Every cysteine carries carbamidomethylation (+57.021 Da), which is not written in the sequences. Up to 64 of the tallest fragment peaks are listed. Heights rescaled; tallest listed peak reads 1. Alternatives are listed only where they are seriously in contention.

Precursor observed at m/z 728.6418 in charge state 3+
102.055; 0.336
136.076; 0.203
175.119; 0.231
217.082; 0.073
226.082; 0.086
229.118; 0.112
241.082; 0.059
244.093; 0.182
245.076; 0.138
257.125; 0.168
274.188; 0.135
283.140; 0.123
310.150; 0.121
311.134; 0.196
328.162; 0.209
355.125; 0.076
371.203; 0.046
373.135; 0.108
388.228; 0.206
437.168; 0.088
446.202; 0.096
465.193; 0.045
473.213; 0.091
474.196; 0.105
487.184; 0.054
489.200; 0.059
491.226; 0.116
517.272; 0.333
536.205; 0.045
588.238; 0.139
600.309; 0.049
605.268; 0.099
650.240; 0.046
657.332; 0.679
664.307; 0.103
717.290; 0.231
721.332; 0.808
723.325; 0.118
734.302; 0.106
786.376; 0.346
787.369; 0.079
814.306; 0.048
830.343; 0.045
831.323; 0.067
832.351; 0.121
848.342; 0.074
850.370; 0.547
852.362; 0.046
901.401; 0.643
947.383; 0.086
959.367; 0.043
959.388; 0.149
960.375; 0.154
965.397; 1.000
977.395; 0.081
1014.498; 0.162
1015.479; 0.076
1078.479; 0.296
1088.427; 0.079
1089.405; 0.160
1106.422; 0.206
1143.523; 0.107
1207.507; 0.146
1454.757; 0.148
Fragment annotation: 102.055 [immonium E], 136.076 [immonium Y], 175.119 [y1], 217.082 [internal DE-CO], 226.082 [internal NE-H2O], 229.118 [internal LD], 244.093 [internal NE], 245.076 [internal DE], 257.125 [b3], 274.188 [y2], 310.150 [b4-H2O], 311.134 [b4-NH3], 328.162 [b4], 355.125 [internal ENE-H2O], 371.203 [y3-NH3], 373.135 [internal ENE], 388.228 [y3], 473.213 [b5-H2O], 474.196 [b5-NH3], 491.226 [b5], 517.272 [y4], 588.238 [b6-NH3], 600.309 [y5-CH4SO], 605.268 [b6], 657.332 [y6-CH4SO], 664.307 [y5], 717.290 [b7-NH3], 721.332 [y6], 734.302 [b7], 786.376 [y7-CH4SO], 830.343 [b8-H2O], 831.323 [b8-NH3], 832.351 [y7-H2O], 848.342 [b8], 850.370 [y7], 901.401 [y8-CH4SO], 947.383 [y8-H2O], 959.388 [b9-H2O], 960.375 [b9-NH3], 965.397 [y8], 977.395 [b9], 1078.479 [y9], 1088.427 [b10-H2O], 1089.405 [b10-NH3], 1106.422 [b10], 1143.523 [y10-CH4SO], 1207.507 [y10]
Likeliest peptide: QGAAYNENEELDEGM(ox)ENVR - 99%
Mods: oxidation on M15
Calculated mass: 2182.9073 Da
Precursor error: -1.7 ppm
Share of listed intensity explained: 88%
Bonds covered: 16 of 18
Observed mass: 2182.904 Da

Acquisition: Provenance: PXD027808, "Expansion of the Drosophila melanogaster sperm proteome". Origin (species): Drosophila melanogaster. Experimental condition: strain: w1118; material: sperm from seminal vesicles; time: 7 days old; medium: cornmeal medium. Protein cleavage by trypsin. Measured on Q Exactive.